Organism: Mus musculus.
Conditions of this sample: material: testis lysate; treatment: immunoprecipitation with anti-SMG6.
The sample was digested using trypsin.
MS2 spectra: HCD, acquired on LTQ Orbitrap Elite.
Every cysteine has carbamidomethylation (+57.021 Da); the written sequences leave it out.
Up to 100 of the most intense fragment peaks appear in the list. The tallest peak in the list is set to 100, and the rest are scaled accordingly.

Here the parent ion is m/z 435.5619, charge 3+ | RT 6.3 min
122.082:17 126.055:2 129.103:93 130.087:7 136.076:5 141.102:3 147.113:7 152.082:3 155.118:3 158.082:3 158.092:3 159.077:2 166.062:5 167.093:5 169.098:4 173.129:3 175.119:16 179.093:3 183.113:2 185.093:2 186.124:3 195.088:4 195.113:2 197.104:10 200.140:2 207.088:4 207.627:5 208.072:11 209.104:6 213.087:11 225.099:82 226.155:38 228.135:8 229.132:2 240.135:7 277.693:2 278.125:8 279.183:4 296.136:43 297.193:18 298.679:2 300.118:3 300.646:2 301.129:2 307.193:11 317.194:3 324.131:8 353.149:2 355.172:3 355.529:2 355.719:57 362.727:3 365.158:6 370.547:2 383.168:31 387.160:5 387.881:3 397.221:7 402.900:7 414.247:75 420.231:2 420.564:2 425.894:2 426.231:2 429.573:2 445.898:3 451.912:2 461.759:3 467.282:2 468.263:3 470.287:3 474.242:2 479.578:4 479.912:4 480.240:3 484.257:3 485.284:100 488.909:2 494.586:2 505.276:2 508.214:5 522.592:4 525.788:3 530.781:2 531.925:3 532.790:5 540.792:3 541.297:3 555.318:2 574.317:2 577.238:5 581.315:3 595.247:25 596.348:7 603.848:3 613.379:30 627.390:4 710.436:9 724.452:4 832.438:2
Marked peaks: 141.102 internal AP-CO; 158.092 y1-NH3; 159.077 internal AS; 169.098 internal AP; 175.119 y1; 185.093 internal SP; 197.104 a2; 200.140 internal KA; 207.088 b2-H2O; 207.627 y4++; 209.104 internal HA; 213.087 internal PD; 225.099 b2; 226.155 internal PK; 229.132 y2-NH3; 240.135 internal APA; 278.125 b3-H2O; 296.136 b3; 297.193 internal PKA; 298.679 y6-NH3++; 300.118 internal SPD; 307.193 y6++; 317.194 y3; 355.172 a4; 355.719 y7++; 365.158 b4-H2O; 383.168 b4; 397.221 y4-NH3; 414.247 y4; 461.759 y9++; 485.284 y5; 505.276 y10++; 540.792 y11++; 541.297 y11++ M+1; 577.238 b6-H2O; 595.247 b6; 596.348 y6-NH3; 613.379 y6; 710.436 y7
Call: SHASPDPKAPAAR
Posterior probability: 99%
Mods: none | Explained intensity: 67% | Bond coverage: 9 of 12 | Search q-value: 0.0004 | Protein: Metaxin-1 (Mtx1, A0A6I8MWZ8) | Residues: 105-117